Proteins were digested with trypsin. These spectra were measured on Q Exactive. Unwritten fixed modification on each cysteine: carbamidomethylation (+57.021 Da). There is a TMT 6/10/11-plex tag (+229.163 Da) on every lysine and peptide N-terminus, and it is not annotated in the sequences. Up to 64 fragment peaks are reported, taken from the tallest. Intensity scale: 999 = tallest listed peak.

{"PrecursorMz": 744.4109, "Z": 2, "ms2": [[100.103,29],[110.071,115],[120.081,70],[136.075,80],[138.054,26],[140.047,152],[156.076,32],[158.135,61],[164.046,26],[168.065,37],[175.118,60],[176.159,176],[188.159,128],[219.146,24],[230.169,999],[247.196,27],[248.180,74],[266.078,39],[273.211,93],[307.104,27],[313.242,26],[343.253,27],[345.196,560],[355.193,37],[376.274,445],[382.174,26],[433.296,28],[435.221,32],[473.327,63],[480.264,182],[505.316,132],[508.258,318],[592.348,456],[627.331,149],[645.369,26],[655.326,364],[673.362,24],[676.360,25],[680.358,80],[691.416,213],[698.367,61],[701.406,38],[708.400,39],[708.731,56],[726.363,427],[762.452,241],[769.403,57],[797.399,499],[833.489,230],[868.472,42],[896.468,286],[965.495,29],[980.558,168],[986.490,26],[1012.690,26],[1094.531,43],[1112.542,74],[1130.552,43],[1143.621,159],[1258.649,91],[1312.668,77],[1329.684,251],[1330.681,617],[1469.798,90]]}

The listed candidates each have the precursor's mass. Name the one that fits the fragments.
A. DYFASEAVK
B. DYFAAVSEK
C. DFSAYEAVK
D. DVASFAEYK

DYFAAVSEK, choice B. Matched b and y ions per candidate: 10 for A, 15 for B, 4 for C and 4 for D.

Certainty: very high
Labelled peaks:
230.169 tag ion
345.196 b1
797.399 b5
592.348 y3
376.274 y1
726.363 b4
655.326 b3
508.258 b2
896.468 b6
762.452 y5
833.489 y6
691.416 y4
480.264 a2
980.558 y7
1143.621 y8
627.331 a3
505.316 y2
136.075 immonium Y
1112.542 b8
120.081 immonium F
698.367 a4
769.403 a5
1094.531 b8-H2O
868.472 a6
965.495 b7-H2O
382.174 internal YFA